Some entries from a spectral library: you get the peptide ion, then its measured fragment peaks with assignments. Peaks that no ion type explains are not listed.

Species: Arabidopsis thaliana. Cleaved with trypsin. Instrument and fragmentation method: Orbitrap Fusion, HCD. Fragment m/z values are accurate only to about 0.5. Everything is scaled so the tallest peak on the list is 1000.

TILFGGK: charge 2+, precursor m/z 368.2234
204.0   396 [y2+]
215.1   214 [b2+]
243.1   37 [y3-H2O+]
261.1   1000 [y3+]
300.2   35 [a3+]
408.2   667 [y4+]
409.2   133 [y4+ 13C]
503.2   26 [y5-H2O+]
521.3   490 [y5+]
522.4   136 [y5+ 13C]
Certainty: 99%

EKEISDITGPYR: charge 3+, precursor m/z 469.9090
218.4   297 [y3++]
240.2   171 [b2-H2O+]
246.7   92 [y4++]
338.2   114 [y2+]
369.3   82 [b3-H2O+]
387.3   106 [b3+]
418.3   78 [y3-NH3+]
435.3   326 [y3+]
475.2   109 [y4-NH3+]
482.3   123 [b4-H2O+]
492.2   900 [y4+]
493.2   304 [y4+ 13C]
500.3   51 [b4+]
593.3   1000 [y5+]
594.3   369 [y5+ 13C]
684.3   197 [b6-H2O+]
702.3   328 [b6+]
703.3   119 [b6+ 13C]
815.5   73 [b7+]
821.4   49 [y7+]
Certainty: 99%

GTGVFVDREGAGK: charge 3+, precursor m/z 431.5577
204.1   245 [y2+]
287.2   97 [a4+]
309.3   109 [y6++]
332.1   124 [y4+]
366.9   239 [y7++]
416.2   266 [y8++]
417.0   286 [b8++]
461.3   83 [y5+]
489.7   1000 [y9++]
539.4   141 [y10++]
567.7   269 [y11++]
600.3   153 [y6-NH3+]
617.4   277 [y6+]
732.4   569 [y7+]
733.4   303 [y7+ 13C]
831.5   575 [y8+]
832.3   597 [b8+]
833.3   266 [b8+ 13C]
960.5   125 [y9-H2O+]
978.6   516 [y9+]
979.6   268 [y9+ 13C]
Certainty: 99%

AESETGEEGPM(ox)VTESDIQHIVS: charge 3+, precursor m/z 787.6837
201.1   1000 [b2+]
205.1   177 [y2+]
270.2   221 [b3-H2O+]
288.1   351 [b3+]
318.2   309 [y3+]
417.2   278 [b4+]
455.3   302 [y4+]
518.3   245 [b5+]
583.4   178 [y5+]
686.2   167 [b7-H2O+]
696.4   227 [y6+]
704.4   278 [b7+]
736.4   172 [y13++]
793.5   288 [y7-H2O+]
811.4   563 [y7+]
812.4   225 [y7+ 13C]
833.4   248 [b8+ or b16++]
872.2   219 [b9-H2O+]
890.4   351 [b9+]
891.3   161 [b9+ 13C]
898.4   440 [y8+]
899.5   244 [y8+ 13C]
922.6   410 [y17++]
1027.5   360 [y9+]
1028.5   170 [y9+ 13C]
1128.5   435 [y10+ or b21++]
1134.4   264 [b11+]
1135.3   184 [b11+ 13C]
Certainty: 99%